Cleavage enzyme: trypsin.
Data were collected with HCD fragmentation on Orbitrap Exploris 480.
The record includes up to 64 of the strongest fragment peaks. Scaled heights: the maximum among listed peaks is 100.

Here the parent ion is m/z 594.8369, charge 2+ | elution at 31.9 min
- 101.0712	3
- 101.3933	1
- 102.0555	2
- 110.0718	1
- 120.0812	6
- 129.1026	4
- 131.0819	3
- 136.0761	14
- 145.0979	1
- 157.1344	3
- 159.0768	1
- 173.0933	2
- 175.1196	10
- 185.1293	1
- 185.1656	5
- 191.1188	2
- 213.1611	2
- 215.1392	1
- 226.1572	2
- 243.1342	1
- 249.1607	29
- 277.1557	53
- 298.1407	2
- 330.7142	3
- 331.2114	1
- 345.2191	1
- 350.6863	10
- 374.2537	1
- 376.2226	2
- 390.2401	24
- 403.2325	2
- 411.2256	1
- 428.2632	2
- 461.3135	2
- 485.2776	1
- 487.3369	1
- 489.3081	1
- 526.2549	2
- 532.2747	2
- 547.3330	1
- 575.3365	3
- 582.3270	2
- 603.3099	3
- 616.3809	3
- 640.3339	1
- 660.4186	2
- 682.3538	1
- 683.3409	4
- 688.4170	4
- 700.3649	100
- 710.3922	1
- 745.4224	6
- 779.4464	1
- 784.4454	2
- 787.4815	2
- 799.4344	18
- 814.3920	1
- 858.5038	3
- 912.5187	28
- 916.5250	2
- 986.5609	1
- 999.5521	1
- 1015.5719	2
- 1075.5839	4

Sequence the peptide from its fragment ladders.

Given a precursor m/z of 594.8369 and a charge of 2+, the neutral mass equals 1187.659 Da.

y ladder from the C-terminus, baseline water + proton = 19.018:
y1 175.1196: +156.1018 = R
y3 403.2325: +228.1129 = a gap that may be D + L/I, or E + V, or M + P (this step gives no order)
y4 532.2747: +129.0422 = E
y5 603.3099: +71.0352 = A
y6 700.3649: +97.0550 = P
y7 799.4344: +99.0695 = V
y8 912.5187: +113.0843 = L/I
y9 1075.5839: +163.0652 = Y
Gap between the last y ion and the whole peptide (MH+): 113.08 = L/I

Series: b; read from: N-terminus; start: a proton (1.007):
b2 277.1557: +276.1484 = a gap that may be L/I + Y (this step gives no order)
b3 390.2401: +113.0844 = L/I
b4 489.3081: +99.0680 = V

Partial sequence: LYLVPAE[gap 228.1129]R. Mass does not tell L from I, so L stands for either.

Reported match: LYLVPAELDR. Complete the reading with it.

228.1129 Da is LD, whose residues add up to 228.111.
Whole peptide: calculated 1187.655 Da, measured 1187.659.

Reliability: 0.99
Fragment assignments: {"175.12": "y1", "403.23": "y3", "532.27": "y4", "603.31": "y5", "700.36": "y6", "350.69": "y6++", "799.43": "y7", "912.52": "y8", "1075.58": "y9", "277.16": "b2", "390.24": "b3", "489.31": "b4", "682.35": "y6-H2O", "683.34": "y6-NH3", "249.16": "a2", "461.31": "a4", "185.17": "internal LV-CO", "213.16": "internal LV", "215.14": "internal EL-CO", "243.13": "internal EL", "298.14": "internal PAE", "376.22": "internal YLV", "411.23": "internal PAEL", "526.25": "internal PAELD", "102.06": "imm. E", "136.08": "imm. Y"}